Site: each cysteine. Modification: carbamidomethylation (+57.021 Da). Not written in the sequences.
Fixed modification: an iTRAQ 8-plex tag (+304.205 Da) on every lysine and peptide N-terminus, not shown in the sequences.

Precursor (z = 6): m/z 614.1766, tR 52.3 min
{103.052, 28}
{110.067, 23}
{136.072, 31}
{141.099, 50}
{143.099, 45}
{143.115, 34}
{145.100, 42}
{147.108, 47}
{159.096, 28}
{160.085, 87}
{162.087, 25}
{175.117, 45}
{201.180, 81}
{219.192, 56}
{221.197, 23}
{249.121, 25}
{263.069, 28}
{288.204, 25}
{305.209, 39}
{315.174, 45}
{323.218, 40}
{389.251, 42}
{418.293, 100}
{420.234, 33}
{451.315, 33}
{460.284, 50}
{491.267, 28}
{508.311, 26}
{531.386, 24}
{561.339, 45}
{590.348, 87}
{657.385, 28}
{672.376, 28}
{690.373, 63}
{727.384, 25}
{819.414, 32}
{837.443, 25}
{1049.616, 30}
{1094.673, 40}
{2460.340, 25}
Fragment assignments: 418.293 b(1); 690.373 y(6); 460.284 y(4); 175.117 y(1); 561.339 y(5); 389.251 y(3); 1094.673 b(4); 1049.616 y(9); 672.376 y(6)-H2O; 288.204 y(2); 837.443 y(7); 727.384 b(7)++
Candidates, best first: {"IKEDEDDKTVM[Oxidation]DLAVVLFETATLR": "90%"}
Calculated mass: 3679.0158 Da
Error: +0.0 ppm
Intensity explained: 32%
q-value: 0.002
Protein: Endoplasmin (Hsp90b1, P08113)
Organism: Mus musculus
Observed mass: 3679.016 Da
Residues the ladder does not order: K2-D4, E5-D7, K8-V15, V16-L17

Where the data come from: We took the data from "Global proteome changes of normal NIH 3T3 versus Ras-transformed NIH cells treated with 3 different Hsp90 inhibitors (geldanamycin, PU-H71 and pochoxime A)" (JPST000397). Organism of origin: Mus musculus. The sample: material: cultured fibroblast cells; time: 24 h treatment; medium: DMEM with 10% fetal bovine serum; mixed in run: normal NIH-3T3 and Ras-transformed NIH-3T3 cells treated with vehicle (DMSO), geldanamycin, PU-H71 or pochoxime A. Peptides were generated by digestion with trypsin. Mass spectrometer: TripleTOF 5600.